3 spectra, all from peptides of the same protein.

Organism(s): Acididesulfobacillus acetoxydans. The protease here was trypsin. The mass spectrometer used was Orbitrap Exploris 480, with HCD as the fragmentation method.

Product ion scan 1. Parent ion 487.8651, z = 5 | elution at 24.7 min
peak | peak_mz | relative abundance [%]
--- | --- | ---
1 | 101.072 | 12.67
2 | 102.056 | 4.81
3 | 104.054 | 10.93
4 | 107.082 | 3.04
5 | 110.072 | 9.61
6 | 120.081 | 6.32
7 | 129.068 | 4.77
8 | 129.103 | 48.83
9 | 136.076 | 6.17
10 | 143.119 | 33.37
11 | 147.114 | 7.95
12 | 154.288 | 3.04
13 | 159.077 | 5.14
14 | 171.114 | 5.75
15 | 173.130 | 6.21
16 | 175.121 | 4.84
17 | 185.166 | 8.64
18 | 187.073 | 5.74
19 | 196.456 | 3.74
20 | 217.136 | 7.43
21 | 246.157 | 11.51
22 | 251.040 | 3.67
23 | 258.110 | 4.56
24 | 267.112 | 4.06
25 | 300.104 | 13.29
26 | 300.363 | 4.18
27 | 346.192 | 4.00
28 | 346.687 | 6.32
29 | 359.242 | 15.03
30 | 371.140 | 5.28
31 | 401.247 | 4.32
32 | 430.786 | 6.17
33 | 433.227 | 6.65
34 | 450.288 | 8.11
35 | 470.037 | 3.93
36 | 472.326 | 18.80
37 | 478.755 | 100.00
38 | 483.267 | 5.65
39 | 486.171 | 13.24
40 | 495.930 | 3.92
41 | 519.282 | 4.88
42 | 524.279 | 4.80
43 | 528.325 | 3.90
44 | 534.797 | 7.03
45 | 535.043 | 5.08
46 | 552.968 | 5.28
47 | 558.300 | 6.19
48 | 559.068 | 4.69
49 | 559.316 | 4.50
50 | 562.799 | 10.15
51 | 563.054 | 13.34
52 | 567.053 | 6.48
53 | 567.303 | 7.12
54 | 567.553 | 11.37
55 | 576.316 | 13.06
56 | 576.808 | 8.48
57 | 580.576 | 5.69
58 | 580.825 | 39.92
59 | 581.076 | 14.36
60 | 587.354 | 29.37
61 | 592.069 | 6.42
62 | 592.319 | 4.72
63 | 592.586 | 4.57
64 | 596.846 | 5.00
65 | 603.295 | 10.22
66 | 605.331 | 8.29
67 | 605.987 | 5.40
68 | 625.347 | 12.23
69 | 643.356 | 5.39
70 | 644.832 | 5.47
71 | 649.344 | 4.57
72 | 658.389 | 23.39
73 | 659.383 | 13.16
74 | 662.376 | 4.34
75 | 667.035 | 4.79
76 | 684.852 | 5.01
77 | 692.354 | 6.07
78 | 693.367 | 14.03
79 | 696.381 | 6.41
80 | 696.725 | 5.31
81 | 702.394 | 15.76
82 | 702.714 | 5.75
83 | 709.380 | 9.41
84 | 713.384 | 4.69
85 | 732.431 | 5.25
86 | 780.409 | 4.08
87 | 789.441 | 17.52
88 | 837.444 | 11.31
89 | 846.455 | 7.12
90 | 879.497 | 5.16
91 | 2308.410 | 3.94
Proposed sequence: AVEHAIKGMLPHNSLGAQMFRK (confidence 0.99)
Peak annotations:
* 129.103 = y1-H2O
* 143.119 = a2
* 789.441 = b8-NH3
* 693.367 = y12²⁺
* 576.316 = b17³⁺
* 101.072 = immonium Q
* 837.444 = y7
* 104.054 = immonium M
* 110.072 = immonium H
* 709.380 = y5
* 450.288 = y3
* 147.114 = y1
* 217.136 = y3-NH3²⁺
* 567.303 = y10-H2O²⁺
* 346.687 = y5-NH3²⁺
* 120.081 = immonium F
* 692.354 = y5-NH3
* 171.114 = b2
* 644.832 = y11²⁺
* 643.356 = y17³⁺
* 684.852 = y12-NH3²⁺
* 519.282 = y9²⁺
* 102.056 = immonium E
* 667.035 = y18³⁺
* 780.409 = y6
* 495.930 = b14³⁺

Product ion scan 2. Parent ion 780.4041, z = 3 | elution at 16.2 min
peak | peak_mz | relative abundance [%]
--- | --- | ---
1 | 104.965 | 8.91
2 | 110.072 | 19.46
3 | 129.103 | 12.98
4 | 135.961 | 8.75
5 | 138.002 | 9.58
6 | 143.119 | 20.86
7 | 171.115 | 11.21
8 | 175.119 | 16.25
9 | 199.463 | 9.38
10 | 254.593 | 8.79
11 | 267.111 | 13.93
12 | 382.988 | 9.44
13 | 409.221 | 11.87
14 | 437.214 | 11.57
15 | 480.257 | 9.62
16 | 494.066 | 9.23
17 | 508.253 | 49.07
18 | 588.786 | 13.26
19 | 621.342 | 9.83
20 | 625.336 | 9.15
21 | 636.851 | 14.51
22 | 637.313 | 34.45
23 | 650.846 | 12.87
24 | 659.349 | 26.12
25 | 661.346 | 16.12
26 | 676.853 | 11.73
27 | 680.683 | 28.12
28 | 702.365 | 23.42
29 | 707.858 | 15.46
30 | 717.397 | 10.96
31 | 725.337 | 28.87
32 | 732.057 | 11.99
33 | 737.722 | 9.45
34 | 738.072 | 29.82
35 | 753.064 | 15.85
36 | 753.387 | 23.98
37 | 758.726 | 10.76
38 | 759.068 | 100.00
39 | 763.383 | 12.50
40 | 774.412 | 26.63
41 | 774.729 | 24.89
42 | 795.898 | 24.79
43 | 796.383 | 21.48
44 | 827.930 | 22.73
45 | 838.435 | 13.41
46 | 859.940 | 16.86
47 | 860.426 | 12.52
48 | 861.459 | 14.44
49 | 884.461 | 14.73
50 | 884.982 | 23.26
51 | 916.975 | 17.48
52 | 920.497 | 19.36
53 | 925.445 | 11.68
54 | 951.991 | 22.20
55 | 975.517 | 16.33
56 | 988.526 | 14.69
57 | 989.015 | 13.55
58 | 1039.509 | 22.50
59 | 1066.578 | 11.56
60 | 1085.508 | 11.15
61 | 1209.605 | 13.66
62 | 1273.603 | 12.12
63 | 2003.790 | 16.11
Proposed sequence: AVEHAIKGM[Oxidation]LPHNSLGAQM[Oxidation]FR (confidence 0.99)
Peak annotations:
* 759.068 = parent-CH4SO³⁺
* 508.253 = b5
* 637.313 = y11²⁺
* 725.337 = y6
* 680.683 = y18³⁺
* 774.729 = parent-NH3³⁺
* 827.930 = b16-NH3²⁺
* 1039.509 = y9
* 951.991 = y17²⁺
* 143.119 = a2
* 110.072 = immonium H
* 859.940 = y15²⁺
* 175.119 = y1
* 661.346 = y6-CH4SO
* 707.858 = b13²⁺
* 861.459 = y8-CH4SO
* 838.435 = y7
* 588.786 = y10²⁺
* 650.846 = b12²⁺
* 1273.603 = y11
* 409.221 = a4
* 925.445 = y8
* 437.214 = b4
* 1066.578 = b10
* 171.115 = b2
* 621.342 = b6
* 480.257 = a5

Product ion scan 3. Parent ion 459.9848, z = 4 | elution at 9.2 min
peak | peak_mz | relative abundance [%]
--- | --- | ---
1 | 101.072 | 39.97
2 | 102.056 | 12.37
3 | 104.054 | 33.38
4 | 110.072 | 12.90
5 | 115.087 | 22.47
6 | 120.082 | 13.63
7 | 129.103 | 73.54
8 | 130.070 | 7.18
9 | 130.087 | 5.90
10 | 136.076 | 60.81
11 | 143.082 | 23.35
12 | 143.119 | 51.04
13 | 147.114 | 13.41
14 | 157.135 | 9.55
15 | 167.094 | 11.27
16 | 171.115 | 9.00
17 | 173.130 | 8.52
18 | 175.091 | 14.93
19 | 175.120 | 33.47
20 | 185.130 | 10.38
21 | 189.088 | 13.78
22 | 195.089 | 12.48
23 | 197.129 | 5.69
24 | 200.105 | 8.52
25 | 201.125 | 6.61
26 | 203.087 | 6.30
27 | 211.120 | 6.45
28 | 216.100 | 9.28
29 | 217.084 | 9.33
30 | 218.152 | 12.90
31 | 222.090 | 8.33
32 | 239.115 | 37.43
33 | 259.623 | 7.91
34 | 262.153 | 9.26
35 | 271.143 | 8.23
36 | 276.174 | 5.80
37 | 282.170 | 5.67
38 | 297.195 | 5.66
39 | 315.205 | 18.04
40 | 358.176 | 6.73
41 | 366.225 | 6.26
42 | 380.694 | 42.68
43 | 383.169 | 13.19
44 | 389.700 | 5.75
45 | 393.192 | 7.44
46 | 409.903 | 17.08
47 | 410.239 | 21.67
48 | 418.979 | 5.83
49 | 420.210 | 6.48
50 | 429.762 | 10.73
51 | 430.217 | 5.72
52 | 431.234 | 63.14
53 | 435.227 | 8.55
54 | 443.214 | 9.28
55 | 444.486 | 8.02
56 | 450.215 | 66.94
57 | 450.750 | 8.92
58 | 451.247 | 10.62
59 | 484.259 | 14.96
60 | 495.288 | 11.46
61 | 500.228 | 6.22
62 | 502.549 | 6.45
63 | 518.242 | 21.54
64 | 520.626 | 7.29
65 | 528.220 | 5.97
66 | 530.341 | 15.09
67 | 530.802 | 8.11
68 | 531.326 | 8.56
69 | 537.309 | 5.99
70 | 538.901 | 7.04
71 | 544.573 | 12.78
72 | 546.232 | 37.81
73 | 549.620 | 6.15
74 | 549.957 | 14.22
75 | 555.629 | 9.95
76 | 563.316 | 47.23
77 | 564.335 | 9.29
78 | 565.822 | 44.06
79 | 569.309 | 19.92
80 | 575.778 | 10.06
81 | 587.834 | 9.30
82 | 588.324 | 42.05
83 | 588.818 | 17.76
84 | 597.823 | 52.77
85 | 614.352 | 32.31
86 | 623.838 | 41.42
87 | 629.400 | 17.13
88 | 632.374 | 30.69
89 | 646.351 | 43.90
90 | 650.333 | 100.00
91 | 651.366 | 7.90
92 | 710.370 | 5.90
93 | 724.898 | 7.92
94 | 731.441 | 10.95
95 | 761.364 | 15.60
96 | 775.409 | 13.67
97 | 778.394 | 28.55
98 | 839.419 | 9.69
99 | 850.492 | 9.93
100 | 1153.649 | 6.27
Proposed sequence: THSGYPGGLKEM[Oxidation]PYKR (confidence 0.99)
Peak annotations:
* 431.234 = y11³⁺
* 136.076 = immonium Y
* 597.823 = y10²⁺
* 565.822 = y10-CH4SO²⁺
* 646.351 = y11²⁺
* 546.232 = b5
* 239.115 = b2
* 175.120 = y1
* 104.054 = immonium M
* 614.352 = y11-CH4SO²⁺
* 518.242 = a5
* 569.309 = y9²⁺
* 588.818 = y10-H2O²⁺
* 484.259 = y7²⁺
* 775.409 = y6-CH4SO
* 383.169 = b4
* 110.072 = immonium H
* 102.056 = immonium E
* 839.419 = y6
* 420.210 = y6²⁺
* 211.120 = a2
* 537.309 = y9-CH4SO²⁺
* 528.220 = b5-H2O
* 710.370 = y5
* 282.170 = y4²⁺
Likely co-fragmented peptide: AAQSLGMSR [z=2] - b2 143.082, y2 262.153, b3 271.143, b4 358.176, y3 393.192, y4 450.215, y6 650.333, y7 778.394

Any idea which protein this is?
Large ribosomal subunit protein uL13 (rplM, A0A8S0XVB5).

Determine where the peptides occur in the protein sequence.
THSGYPGGLKEMPYKR (76-91), AVEHAIKGMLPHNSLGAQMFR (100-120), AVEHAIKGMLPHNSLGAQMFRK (100-121).

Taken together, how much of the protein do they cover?
The peptides cover 38 of the 150 residues, i.e. 25%.